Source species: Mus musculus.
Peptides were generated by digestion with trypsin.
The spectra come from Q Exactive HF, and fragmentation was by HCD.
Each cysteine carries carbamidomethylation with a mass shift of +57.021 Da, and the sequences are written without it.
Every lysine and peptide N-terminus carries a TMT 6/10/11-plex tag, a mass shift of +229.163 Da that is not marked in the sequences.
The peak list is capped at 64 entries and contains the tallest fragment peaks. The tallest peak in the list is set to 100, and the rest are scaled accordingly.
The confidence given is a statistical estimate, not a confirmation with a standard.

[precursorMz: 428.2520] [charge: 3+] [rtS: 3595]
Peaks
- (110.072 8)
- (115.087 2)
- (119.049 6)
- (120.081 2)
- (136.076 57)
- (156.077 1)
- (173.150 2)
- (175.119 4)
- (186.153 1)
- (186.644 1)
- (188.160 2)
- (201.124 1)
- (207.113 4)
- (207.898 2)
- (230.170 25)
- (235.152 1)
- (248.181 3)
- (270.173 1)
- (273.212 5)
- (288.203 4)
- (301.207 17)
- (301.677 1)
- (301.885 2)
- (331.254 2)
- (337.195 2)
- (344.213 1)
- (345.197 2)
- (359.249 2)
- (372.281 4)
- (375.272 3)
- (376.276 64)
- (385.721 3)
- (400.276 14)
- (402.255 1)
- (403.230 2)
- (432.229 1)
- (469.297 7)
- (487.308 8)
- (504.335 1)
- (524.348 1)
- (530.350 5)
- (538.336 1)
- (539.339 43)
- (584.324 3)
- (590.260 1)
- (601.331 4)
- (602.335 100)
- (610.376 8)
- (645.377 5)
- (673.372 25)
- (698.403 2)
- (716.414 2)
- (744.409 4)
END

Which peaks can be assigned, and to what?
136.076,imm Y
230.170,whole tag
270.173,y2++
273.212,a1+
301.207,b1+
359.249,y1-NH3+
372.281,a2+
376.276,y1+
400.276,b2+
469.297,b3-H2O+
487.308,b3+
539.339,y2+
584.324,b4-H2O+
602.335,b4+
610.376,y3+
645.377,a5+
673.372,b5+
716.414,a6+
744.409,b6+

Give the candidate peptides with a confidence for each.
AVSDAAYK, probability 99%

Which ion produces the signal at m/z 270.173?
The identity of the m/z 270.173 peak is y2++: the last 2 residues (YK), charge 2+.